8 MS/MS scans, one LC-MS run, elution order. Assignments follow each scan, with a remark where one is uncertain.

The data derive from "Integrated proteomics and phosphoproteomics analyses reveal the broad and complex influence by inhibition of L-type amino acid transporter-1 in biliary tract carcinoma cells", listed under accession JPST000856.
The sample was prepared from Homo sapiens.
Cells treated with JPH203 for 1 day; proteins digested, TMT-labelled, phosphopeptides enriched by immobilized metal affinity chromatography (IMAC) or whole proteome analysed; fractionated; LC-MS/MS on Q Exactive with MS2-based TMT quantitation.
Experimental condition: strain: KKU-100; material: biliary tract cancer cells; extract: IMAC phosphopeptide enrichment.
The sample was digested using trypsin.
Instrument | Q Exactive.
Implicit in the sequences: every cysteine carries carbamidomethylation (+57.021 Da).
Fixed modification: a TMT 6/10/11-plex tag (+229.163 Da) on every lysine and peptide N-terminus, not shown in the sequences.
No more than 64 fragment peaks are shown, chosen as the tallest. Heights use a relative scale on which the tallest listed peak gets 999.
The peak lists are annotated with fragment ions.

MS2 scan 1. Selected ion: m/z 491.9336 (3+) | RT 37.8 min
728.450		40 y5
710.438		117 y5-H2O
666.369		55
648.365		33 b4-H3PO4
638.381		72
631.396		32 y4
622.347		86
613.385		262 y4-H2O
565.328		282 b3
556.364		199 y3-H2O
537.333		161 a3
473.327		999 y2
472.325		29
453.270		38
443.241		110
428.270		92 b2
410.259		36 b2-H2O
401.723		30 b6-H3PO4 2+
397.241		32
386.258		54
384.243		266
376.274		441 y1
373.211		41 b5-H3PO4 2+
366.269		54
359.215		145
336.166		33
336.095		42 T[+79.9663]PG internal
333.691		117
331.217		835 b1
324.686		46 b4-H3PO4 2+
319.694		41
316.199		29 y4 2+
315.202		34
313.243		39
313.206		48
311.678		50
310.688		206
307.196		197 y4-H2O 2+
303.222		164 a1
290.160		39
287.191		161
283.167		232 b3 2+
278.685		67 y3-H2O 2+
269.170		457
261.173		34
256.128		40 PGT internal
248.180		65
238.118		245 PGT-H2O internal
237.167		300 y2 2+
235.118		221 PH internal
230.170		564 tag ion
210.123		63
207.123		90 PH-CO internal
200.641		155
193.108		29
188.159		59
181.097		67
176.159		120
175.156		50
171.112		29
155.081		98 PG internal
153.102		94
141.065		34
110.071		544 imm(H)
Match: TPHT[+79.9663]PGTPK, probability 0.65; TPHTPGT[+79.9663]PK, probability 0.30
The fragments leave the site open.
Taxon: Homo sapiens

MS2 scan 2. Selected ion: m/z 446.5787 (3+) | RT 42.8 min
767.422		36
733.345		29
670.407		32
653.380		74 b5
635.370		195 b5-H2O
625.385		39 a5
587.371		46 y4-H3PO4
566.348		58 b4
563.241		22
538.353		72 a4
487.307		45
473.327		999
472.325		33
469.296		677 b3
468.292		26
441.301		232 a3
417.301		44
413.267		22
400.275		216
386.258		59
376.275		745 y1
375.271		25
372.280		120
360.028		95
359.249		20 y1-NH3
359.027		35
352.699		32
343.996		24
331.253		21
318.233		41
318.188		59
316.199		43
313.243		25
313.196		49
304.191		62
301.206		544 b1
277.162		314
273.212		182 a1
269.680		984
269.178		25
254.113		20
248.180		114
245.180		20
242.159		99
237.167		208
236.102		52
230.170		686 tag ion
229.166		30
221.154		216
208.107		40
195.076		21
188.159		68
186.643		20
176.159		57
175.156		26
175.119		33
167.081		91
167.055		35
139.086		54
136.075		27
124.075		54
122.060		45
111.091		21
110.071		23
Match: APAPSAS[+79.9663]AK, probability 0.55; APAPS[+79.9663]ASAK, probability 0.25; AVSPS[+79.9663]NPK, probability 0.15

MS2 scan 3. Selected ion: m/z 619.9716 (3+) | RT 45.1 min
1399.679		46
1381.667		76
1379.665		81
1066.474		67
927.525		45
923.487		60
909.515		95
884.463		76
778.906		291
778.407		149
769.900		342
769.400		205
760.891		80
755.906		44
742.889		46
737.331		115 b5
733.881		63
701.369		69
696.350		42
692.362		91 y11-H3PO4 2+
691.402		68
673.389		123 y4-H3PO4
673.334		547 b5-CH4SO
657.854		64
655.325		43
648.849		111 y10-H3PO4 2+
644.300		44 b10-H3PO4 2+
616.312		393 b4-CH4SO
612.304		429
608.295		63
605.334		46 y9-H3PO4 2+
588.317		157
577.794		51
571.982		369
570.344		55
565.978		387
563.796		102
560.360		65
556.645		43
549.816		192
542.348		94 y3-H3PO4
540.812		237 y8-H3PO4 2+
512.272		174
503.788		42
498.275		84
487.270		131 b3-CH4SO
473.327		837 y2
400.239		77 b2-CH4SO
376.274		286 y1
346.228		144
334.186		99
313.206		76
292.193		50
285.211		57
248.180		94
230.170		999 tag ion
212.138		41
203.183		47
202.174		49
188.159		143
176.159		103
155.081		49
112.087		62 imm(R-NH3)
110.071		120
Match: M[+15.9949]SSEGPPRMS[+79.9663]PK, probability 0.55; M[+15.9949]S[+79.9663]SEGPPRMSPK, probability 0.30; M[+15.9949]SS[+79.9663]EGPPRMSPK, probability 0.15
The fragments leave the site open.
Taxon: Homo sapiens

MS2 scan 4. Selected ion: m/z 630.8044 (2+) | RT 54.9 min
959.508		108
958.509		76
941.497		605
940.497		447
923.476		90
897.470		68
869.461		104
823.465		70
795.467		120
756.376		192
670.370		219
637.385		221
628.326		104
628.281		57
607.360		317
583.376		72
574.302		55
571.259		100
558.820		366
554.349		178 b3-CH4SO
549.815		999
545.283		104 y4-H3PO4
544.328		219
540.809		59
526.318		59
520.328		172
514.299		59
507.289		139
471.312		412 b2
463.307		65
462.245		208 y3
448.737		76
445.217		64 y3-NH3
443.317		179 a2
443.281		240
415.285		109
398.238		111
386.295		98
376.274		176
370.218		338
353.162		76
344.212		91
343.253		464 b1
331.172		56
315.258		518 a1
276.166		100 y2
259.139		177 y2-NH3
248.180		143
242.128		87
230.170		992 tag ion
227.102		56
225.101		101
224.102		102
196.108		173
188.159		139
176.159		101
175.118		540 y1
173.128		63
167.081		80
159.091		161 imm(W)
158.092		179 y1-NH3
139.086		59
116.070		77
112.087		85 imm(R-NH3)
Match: IQM[+15.9949]T[+79.9663]WTR, probability 0.99
Theoretical neutral mass: 1259.5936 Da
Taxon: Homo sapiens

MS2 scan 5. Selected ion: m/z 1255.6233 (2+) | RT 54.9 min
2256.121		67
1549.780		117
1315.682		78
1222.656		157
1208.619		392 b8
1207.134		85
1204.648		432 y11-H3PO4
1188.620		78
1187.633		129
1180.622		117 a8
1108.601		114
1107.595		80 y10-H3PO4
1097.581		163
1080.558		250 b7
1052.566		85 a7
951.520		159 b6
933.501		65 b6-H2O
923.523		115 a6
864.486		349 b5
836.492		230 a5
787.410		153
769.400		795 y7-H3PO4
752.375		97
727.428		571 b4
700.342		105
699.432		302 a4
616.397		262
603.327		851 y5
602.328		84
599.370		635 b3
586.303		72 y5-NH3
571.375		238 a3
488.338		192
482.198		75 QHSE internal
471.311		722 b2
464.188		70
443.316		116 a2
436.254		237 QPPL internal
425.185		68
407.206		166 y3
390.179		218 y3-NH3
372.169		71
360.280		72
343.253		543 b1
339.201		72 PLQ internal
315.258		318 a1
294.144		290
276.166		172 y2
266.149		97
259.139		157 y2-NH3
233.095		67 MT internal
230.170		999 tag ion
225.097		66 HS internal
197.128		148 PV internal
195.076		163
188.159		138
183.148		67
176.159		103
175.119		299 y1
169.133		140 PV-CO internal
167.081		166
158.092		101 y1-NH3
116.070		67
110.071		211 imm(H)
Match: LQQQHSEQPPLQPS[+79.9663]PVMTR, probability 0.99
Theoretical neutral mass: 2509.2351 Da
Taxon: Homo sapiens

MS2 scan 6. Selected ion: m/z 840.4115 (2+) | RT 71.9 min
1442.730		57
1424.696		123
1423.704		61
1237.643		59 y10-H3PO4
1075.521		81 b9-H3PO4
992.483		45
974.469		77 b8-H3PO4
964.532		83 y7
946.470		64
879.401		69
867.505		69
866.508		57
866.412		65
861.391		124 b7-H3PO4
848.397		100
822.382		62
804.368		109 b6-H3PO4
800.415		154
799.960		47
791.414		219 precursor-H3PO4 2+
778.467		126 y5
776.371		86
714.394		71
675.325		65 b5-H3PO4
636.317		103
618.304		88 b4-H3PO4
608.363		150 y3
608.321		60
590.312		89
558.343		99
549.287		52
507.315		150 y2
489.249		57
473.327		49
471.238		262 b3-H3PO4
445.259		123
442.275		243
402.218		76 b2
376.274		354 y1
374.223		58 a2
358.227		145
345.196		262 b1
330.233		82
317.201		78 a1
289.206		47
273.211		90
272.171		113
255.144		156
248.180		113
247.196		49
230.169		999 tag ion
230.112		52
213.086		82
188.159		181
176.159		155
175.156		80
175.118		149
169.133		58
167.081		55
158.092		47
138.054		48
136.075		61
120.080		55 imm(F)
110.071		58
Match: DGS[+79.9663]FGEGLTMK, probability 0.99
Theoretical neutral mass: 1678.8043 Da
Taxon: Homo sapiens

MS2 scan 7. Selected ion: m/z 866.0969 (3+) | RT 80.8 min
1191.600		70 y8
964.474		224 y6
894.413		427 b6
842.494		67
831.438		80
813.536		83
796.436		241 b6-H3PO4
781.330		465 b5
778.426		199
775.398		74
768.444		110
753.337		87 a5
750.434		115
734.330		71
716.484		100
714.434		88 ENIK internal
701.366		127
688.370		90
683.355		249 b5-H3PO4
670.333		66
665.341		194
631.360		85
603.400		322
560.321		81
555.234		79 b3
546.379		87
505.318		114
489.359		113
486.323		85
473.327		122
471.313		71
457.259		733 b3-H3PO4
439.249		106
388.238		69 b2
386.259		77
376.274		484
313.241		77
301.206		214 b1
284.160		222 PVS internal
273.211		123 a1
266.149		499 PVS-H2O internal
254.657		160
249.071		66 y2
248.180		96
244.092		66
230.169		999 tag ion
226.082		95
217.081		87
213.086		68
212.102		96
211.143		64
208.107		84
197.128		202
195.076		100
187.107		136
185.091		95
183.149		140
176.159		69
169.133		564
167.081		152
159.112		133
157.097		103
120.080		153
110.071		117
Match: ASS[+79.9663]PELPVSVENIKQETDD, probability 0.90
Theoretical neutral mass: 2595.2723 Da
Taxon: Homo sapiens

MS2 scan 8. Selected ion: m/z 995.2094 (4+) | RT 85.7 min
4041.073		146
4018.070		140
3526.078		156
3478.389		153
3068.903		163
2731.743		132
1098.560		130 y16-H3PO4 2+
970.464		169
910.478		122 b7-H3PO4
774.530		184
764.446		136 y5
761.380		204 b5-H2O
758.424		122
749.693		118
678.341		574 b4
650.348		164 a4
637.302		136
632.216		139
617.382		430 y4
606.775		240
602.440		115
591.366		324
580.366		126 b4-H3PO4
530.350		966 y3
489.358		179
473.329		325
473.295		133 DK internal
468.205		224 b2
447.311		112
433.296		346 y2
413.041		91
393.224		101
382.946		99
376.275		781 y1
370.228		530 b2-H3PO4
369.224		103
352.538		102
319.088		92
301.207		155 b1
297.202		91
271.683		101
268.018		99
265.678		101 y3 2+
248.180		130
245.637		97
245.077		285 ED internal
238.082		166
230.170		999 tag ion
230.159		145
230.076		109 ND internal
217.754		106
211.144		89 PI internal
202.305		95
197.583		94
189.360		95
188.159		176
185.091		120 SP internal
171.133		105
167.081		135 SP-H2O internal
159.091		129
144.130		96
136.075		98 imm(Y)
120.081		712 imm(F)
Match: AS[+79.9663]PITNDGEDEFVPS[+79.9663]DGLDKDEYTFSPGK, probability 0.55; AS[+79.9663]PITNDGEDEFVPSDGLDKDEYT[+79.9663]FSPGK, probability 0.30; AS[+79.9663]PITNDGEDEFVPSDGLDKDEY[+79.9663]TFSPGK, probability 0.05
The fragments leave the site open.
Taxon: Homo sapiens